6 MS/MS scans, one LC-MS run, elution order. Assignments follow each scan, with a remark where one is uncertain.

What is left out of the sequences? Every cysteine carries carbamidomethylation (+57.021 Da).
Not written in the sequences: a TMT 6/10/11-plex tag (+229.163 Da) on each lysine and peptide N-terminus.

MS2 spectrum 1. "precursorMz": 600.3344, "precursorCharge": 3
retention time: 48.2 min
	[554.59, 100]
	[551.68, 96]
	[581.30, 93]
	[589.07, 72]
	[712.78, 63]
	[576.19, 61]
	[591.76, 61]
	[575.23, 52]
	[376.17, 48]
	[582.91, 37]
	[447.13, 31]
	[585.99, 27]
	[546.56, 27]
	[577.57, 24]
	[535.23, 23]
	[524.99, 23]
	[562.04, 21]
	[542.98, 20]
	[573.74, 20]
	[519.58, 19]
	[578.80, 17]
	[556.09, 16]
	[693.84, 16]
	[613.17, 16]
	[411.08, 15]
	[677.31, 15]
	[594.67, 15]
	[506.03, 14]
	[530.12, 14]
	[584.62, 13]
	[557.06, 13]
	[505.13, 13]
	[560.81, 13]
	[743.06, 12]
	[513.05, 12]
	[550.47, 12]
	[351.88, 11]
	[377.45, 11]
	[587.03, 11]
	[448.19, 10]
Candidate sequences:
- TPPPPPQT(ph)VQAK (55%)
- T(ph)PPPPPQTVQAK (35%)
The doubt is over which residue is modified.
Protein match: Adenomatous polyposis coli protein (Apc, Q61315)
Species: Mus musculus
Observed mass: 1797.981 Da
Fragment matches, taking the likeliest candidate:
  589.07 y8++ or y9-H3PO4++
  712.78 b11++
  575.23 y3
  376.17 y1
  447.13 y2
  448.19 y2 13C

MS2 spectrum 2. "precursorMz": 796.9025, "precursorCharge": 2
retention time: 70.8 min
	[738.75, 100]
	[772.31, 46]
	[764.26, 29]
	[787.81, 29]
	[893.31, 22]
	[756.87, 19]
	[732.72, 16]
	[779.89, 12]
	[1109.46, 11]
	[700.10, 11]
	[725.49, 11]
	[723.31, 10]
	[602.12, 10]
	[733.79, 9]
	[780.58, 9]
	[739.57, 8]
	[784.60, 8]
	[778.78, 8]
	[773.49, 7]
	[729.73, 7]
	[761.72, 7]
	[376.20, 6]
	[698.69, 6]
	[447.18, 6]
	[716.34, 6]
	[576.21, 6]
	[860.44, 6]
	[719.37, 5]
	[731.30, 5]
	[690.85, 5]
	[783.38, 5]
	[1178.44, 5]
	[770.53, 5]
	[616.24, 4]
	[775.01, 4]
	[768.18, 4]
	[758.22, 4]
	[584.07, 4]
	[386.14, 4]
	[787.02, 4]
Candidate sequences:
- SS(ph)TDLGFEAK (55%)
- S(ph)STDLGFEAK (35%)
The doubt is over which residue is modified.
Protein match: Protein Aster-C (Gramd1c, Q8CI52)
Species: Mus musculus
Observed mass: 1591.790 Da
Fragment matches, taking the likeliest candidate:
  772.31 b6-H3PO4
  787.81 precursor-H2O++
  893.31 y6
  1109.46 y8
  700.10 b4
  723.31 y4
  602.12 b4-H3PO4
  773.49 b6-H3PO4 13C
  376.20 y1
  447.18 y2
  576.21 y3
  1178.44 y9-H3PO4
  386.14 b2-H3PO4

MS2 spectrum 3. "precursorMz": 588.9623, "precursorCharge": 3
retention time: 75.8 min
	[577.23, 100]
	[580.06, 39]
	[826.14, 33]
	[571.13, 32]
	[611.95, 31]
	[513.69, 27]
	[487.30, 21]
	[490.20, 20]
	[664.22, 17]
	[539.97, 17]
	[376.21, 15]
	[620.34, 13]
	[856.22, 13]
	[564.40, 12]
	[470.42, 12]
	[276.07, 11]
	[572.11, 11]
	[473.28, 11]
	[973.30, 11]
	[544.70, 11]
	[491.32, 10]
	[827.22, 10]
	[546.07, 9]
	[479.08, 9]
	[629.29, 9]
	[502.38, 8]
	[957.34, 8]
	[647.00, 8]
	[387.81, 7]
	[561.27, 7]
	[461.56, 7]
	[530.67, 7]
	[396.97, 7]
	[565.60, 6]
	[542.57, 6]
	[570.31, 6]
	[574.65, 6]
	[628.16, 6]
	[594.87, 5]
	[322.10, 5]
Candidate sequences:
- S(ph)PQGFFQSSNK (99%)
PTMs: phosphorylation on S1
Chemical formula: C70[13C]8H120N17[15N]2O25P
Calculated monoisotopic mass: 1763.8649 Da
Explained intensity: 47%
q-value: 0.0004
Protein match: Transcriptional repressor NF-X1 (Nfx1, B1AY10)
Species: Mus musculus
Observed mass: 1763.865 Da
Fragment matches:
  577.23 y3
  826.14 b5
  487.30 b6++
  490.20 y2
  664.22 y4
  376.21 y1
  470.42 y6++
  473.28 y2-NH3
  973.30 b6
  827.22 b5 13C
  629.29 b9-H2O++
  502.38 b7-H3PO4++
  387.81 y5-H2O++
  396.97 b1
  594.87 b8++

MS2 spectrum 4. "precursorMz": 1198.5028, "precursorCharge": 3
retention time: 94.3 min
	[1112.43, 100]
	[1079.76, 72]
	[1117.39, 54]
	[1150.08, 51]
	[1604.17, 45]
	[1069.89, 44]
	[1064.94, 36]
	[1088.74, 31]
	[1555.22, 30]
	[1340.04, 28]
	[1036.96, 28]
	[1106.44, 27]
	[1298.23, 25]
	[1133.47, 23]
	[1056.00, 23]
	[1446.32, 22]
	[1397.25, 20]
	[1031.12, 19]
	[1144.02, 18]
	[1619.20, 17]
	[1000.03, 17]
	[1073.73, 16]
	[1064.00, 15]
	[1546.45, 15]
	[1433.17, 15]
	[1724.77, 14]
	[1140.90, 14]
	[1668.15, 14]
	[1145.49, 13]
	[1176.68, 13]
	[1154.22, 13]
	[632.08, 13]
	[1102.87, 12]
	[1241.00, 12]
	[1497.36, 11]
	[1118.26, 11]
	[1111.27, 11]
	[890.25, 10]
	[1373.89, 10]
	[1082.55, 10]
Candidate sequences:
- DDGDEEGLLTHSEEELEHSQDT(ph)DAEDGALQ (55%)
- DDGDEEGLLTHSEEELEHS(ph)QDTDAEDGALQ (25%)
The doubt is over which residue is modified.
Protein match: RNA-binding protein Raly (Raly, Q64012)
Species: Mus musculus
Observed mass: 3592.487 Da
Fragment matches, taking the likeliest candidate:
  1112.43 b28+++
  1079.76 b28-H3PO4+++
  1117.39 b29-H3PO4+++
  1150.08 b29+++
  1069.89 b26+++
  1064.94 b17++
  1088.74 b27+++
  1340.04 b22-H3PO4++
  1036.96 b26-H3PO4+++
  1298.23 b21++
  1133.47 b18++
  1446.32 b23++
  1397.25 b23-H3PO4++
  1031.12 b25+++
  1000.03 b16++
  1546.45 b25++
  1668.15 b28++
  1145.49 a9
  1176.68 b19++
  632.08 b4 or y6
  1241.00 b20++
  1497.36 b25-H3PO4++
  890.25 b6

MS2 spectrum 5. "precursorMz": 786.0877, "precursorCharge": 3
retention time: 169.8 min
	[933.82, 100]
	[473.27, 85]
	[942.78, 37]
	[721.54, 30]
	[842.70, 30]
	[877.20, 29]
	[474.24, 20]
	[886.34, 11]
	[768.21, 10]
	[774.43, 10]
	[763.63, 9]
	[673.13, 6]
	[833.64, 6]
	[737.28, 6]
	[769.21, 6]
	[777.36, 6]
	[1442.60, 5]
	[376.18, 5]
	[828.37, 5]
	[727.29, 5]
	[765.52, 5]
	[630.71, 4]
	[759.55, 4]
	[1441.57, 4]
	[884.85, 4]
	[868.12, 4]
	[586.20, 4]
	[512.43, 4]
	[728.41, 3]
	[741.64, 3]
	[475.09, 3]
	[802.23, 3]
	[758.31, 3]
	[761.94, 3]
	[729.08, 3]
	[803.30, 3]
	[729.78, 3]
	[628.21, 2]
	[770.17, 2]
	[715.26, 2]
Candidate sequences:
- LDGLVDT(ph)PTGYIESLPK (80%)
- LDGLVDTPT(ph)GYIESLPK (10%)
- LDGLVDTPTGY(ph)IESLPK (10%)
The doubt is over which residue is modified.
Protein match: Nucleosome assembly protein 1-like 1 (Nap1l1, P28656)
Species: Mus musculus
Observed mass: 2355.241 Da
Fragment matches, taking the likeliest candidate:
  933.82 b15-H2O++
  473.27 y2
  942.78 b15++
  721.54 b11++
  842.70 b13++
  474.24 y2 13C
  886.34 b14++
  376.18 y1
  727.29 b5
  630.71 b10-H2O++
  1441.57 b11
  586.20 y3
  802.23 y5
  729.08 b12-H3PO4++
  628.21 b4

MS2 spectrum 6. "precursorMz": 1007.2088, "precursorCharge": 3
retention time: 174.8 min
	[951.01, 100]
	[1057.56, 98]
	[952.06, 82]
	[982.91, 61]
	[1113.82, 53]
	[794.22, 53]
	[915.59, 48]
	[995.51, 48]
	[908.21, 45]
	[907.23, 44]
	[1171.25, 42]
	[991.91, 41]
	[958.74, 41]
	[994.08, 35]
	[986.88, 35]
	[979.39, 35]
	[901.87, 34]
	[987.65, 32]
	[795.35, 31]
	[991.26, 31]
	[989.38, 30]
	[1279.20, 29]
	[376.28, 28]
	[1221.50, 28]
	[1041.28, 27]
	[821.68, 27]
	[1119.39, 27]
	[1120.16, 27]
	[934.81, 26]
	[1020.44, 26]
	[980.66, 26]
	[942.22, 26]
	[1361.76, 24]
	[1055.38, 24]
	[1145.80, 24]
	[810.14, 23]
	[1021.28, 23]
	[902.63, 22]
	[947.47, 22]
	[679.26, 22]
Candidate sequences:
- VDLS(ph)SHTLPVDSVGLAVILDTDSK (30%)
- VDLSS(ph)HTLPVDSVGLAVILDTDSK (30%)
- VDLSSHTLPVDS(ph)VGLAVILDTDSK (15%)
- VDLSSHT(ph)LPVDSVGLAVILDTDSK (15%)
The doubt is over which residue is modified.
Observed mass: 3018.605 Da
Fragment matches, taking the likeliest candidate:
  951.01 b16++
  1057.56 b18++
  1113.82 b19++
  794.22 y5
  915.59 b15++
  907.23 y6
  1171.25 b20++
  901.87 b16-H3PO4++
  795.35 y5 13C
  1279.20 b22++
  376.28 y1
  1221.50 b21++
  1119.39 y8
  1020.44 y7
  810.14 b14-H3PO4++
  679.26 y4

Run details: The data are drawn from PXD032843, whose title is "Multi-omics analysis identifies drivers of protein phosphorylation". Origin (species): Mus musculus. Urea lysis, reduction/alkylation, Lys-C/trypsin digestion, TMT16plex (heart, kidney) or TMT11plex (liver) labelling with pooled reference channel, Fe-NTA phosphopeptide enrichment; nanoLC on Orbitrap Eclipse/Lumos, SPS-MS3, FAIMS. The sample: strain: Collaborative Cross strains (mixed in multiplex); material: liver; treatment: fasted 6 hours; extract: Fe-NTA phosphopeptide enrichment; multiplexed samples: male and female mice of 58 Collaborative Cross strains plus pooled reference. The enzyme used for digestion was trypsin. Fragmentation = CID. Fragment masses are of low resolution, good to about 0.5 m/z.